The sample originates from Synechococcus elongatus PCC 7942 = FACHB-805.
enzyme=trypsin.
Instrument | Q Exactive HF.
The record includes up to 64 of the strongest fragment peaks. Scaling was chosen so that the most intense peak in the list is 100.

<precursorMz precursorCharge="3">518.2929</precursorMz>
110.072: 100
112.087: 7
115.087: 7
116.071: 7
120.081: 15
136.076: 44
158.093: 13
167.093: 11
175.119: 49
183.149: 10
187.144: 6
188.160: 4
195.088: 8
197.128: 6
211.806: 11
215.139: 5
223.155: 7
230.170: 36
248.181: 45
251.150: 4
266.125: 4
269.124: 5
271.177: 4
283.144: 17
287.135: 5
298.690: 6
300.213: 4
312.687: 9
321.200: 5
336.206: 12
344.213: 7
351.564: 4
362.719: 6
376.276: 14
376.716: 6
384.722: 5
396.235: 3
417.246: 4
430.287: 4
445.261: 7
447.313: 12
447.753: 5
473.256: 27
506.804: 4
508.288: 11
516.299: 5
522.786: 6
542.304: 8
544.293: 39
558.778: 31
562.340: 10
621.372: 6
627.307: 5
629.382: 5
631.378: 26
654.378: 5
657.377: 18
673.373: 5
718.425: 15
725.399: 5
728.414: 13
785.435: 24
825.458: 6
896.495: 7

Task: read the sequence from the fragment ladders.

Precursor (3+) at m/z 518.2929: neutral mass 1551.857 Da.

y series, read from the C-terminus, starting from water plus a proton (19.018):
y1 175.119: +156.101 = R
y3 417.246: +242.127 = possibly E + L/I (order not shown)
y5 631.378: +214.132 = possibly L/I + T (order not shown)
y7 825.458: +194.080 = possibly G + H (order not shown)
y8 896.495: +71.037 = A
From the last y ion up to MH+: 656.37 = an unassigned stretch

b ladder from the N-terminus, baseline proton = 1.007:
b1 344.213: +343.206 = N with the terminal +229.16
b2 473.256: +129.043 = E
b3 544.293: +71.037 = A
b4 657.377: +113.084 = L/I
b5 728.414: +71.037 = A
b6 785.435: +57.021 = G

From b 785.435, y 631.378 and the neutral mass: 137.06 = H

What the steps support is [+229.1629]-NEALAGH{214.132}{242.127}R; they leave the rest open. Leu and Ile weigh the same, so both are written L.

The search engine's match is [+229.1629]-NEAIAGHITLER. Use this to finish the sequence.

214.132 Da is IT, whose residues add up to 214.132.
242.127 Da is LE, whose residues add up to 242.127.
Its calculated mass is 1551.857 Da, and the precursor gives 1551.857.

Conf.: 0.99
Labelled peaks: y1 +R 175.119, y3 +LE 417.246, y5 +IT 631.378, y6++ +H 384.722, y7 +G 825.458, y8 +A 896.495, b1 +[+229.1629]-N 344.213, b2 +E 473.256, b3 +A 544.293, b4 +I 657.377, b5 +A 728.414, b6 +G 785.435, y1-NH3 158.093, y2-NH3 287.135, a2 445.261, a3 516.299, a4 629.382, int. GH-CO 167.093, int. IT-CO 187.144, int. GH 195.088, int. IT-H2O 197.128, int. IT 215.139, int. HI-CO 223.155, int. HI 251.150, int. AGH 266.125, Imm-H 110.072, Imm-R-NH3 112.087, intact tag 230.170
Apparently also in the isolation window: [+229.1629]-SQLDRDGDHPPIGYIR, charge 4, m/z 517.77; its peaks: y4 508.288, y5 621.372, b4 673.373, y6 718.425